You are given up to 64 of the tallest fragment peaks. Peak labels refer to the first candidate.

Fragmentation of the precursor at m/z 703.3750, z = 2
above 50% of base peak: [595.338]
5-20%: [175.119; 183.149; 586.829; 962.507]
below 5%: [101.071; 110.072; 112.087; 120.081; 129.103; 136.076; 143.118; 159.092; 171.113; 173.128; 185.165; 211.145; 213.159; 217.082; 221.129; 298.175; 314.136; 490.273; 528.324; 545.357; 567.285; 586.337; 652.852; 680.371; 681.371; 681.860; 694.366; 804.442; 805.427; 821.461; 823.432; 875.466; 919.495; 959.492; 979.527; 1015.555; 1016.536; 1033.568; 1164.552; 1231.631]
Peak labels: {"175.12": "y1", "545.36": "y4", "821.46": "y6", "979.53": "y8", "490.27": "y8^2+", "595.34": "y10^2+", "652.85": "y11^2+", "217.08": "b2", "314.14": "b3", "1231.63": "b11", "528.32": "y4-NH3", "804.44": "y6-NH3", "875.47": "y7-NH3", "962.51": "y8-NH3", "586.34": "y10-H2O^2+", "586.83": "y10-NH3^2+", "567.29": "b6-H2O", "694.37": "precursor-H2O^2+", "183.15": "internal PI-CO", "211.15": "internal PI", "298.18": "internal PIS", "112.09": "R-NH3 immonium", "120.08": "F immonium"}
Proposed sequence: TDPISAFETLRR
Match probability: 0.99
Modified residues: none
Elemental formula: C61H100N18O20
Mass error: -0.5 ppm
Bond coverage: 7 of 11
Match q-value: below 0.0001
Measured neutral mass: 1404.735 Da

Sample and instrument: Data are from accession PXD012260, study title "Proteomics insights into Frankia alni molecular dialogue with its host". The sample derives from Frankia alni ACN14a. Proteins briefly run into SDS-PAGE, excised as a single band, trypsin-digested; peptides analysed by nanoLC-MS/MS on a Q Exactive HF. Experimental condition: strain: ACN14a. Digestion of the proteins employed trypsin.